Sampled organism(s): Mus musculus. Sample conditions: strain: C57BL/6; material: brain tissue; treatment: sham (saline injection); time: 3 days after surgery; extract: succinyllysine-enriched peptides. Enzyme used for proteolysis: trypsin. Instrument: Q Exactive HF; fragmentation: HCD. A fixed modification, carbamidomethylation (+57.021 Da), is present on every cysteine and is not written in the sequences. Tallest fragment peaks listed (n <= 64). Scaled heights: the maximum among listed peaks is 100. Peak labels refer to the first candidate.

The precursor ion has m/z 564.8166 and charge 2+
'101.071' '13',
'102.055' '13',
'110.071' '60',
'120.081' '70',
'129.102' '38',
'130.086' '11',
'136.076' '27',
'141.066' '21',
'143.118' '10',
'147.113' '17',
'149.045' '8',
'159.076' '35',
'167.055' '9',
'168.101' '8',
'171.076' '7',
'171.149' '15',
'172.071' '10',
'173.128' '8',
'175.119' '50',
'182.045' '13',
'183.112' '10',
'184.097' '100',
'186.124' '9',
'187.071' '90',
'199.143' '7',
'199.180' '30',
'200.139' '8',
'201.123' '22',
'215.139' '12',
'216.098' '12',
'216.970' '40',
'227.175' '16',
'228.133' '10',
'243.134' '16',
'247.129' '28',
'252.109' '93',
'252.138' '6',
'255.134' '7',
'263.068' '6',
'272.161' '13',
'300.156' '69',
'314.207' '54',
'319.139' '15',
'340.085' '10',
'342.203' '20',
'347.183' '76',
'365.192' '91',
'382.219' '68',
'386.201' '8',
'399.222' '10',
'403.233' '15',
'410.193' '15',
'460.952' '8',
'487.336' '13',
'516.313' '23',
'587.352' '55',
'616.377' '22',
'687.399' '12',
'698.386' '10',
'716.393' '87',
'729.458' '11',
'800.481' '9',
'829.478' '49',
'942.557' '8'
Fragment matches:
  175.119 y1 +R
  403.233 y2 +K[Succinyl]
  516.313 y3 +I
  587.352 y4 +A
  716.393 y5 +E
  829.478 y6 +L
  942.557 y7 +L
  187.071 b2 +GE
  300.156 b3 +L
  386.201 y2-NH3
  698.386 y5-H2O
  159.076 a2
  272.161 a3
  102.055 imm E
Potential peptides: {"GELLEAIK[Succinyl]R": "99%"}
Modified residues: succinylation on K8
Chemical formula: C49H85N13O17
Calculated mass: 1127.6186 Da
Share of listed intensity explained: 30%
Bond coverage: 7 of 8
Organism: Mus musculus
Stretches of unproven order: G1-E2